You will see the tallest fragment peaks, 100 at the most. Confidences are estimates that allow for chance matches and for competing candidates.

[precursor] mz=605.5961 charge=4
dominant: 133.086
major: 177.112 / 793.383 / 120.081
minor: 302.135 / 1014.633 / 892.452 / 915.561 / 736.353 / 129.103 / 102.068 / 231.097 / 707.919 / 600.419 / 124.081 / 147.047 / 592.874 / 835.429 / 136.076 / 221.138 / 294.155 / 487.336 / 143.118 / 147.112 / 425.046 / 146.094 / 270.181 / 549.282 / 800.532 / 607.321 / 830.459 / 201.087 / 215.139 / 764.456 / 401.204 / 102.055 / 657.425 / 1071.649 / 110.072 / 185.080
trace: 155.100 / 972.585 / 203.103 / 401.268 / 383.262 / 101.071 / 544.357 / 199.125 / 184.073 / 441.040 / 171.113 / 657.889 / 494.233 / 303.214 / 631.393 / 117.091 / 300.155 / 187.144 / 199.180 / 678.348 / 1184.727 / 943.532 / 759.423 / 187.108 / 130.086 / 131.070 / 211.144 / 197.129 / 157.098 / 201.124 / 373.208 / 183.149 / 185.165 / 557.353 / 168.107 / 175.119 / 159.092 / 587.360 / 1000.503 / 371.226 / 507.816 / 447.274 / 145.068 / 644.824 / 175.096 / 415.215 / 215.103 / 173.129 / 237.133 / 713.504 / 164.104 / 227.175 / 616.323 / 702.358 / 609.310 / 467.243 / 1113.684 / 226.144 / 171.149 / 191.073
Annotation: 147.112 y1 +K; 303.214 y2 +R; 487.336 y4 +AI; 600.419 y5 +L; 713.504 y6 +I; 800.532 y7 +S; 915.561 y8 +D; 1014.633 y9 +V; 507.816 y9^2+; 1113.684 y10 +V; 557.353 y10^2+; 1184.727 y11 +A; 592.874 y11^2+; 707.919 y13^2+ +TE; 764.456 y14^2+ +L; 157.098 b1 +[Carbamidomethyl]-V; 294.155 b2 +H; 494.233 b4 +AE; 607.321 b5 +L; 678.348 b6 +A; 793.383 b7 +D; 892.452 b8 +V; 130.086 y1-17; 609.310 b11-18^2+; 644.824 b12-18^2+; 129.103 a1; 270.181 int(AVV); 300.155 int(LAD); 302.135 int(TEA); 401.204 int(TEAV); 415.215 int(LTEA); 102.055 E immonium; 110.072 H immonium
Candidate sequences: {"[Carbamidomethyl]-VHAELADVLTEAVVDSILAIRK": 0.60, "VH[Carbamidomethyl]AELADVLTEAVVDSILAIRK": 0.25}
The fragments leave the site open.
Source protein: T-complex protein 1 subunit zeta (Cct6a, P80317)
Position in protein: 160-181
Precursor neutral mass: 2418.355 Da

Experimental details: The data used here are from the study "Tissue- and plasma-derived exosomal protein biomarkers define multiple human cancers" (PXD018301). The study covers Homo sapiens and Mus musculus. Recorded for this sample: strain: 4T1 (breast cancer cell line); material: exosomes from cell culture supernatant; extract: sequential ultracentrifugation, tryptic digest. Proteolysis: trypsin. Fragmentation was done with HCD.